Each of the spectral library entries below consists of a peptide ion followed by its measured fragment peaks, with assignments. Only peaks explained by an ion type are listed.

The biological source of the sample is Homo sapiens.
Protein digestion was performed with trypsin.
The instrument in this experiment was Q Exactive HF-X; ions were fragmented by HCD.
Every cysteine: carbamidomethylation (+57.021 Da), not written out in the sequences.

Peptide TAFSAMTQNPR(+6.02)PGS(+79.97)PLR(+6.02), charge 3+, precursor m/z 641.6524
207.11	15	internal FS-CO
217.10	10	internal FS-H2O
219.12	5	internal AF
235.11	13	internal FS
243.11	3	internal QN
288.13	12	internal AFS-H2O
306.15	7	internal AFS
320.16	6	b3
373.27	4	y3-H2O
389.18	6	b4-H2O
391.28	49	y3
407.19	5	b4
437.28	5	y8-H3PO4++
460.22	3	b5-H2O
460.30	3	y4-H3PO4
486.27	7	y8++
494.31	4	y9-H3PO4++
558.33	4	y10-H3PO4++
608.85	30	y11-H3PO4++
614.37	11	y6-H3PO4
657.84	17	y11++
674.37	41	y12-H3PO4++
709.89	52	y13-H3PO4++
712.35	7	y6
723.37	17	y12++
753.41	100	y14-H3PO4++
758.88	30	y13++
793.39	7	y14-H2O++
802.39	38	y14++
826.94	80	y15-H3PO4++
862.47	6	y16-H3PO4++
866.93	5	y15-H2O++
875.93	17	y15++
971.54	7	y8
Probability: 99%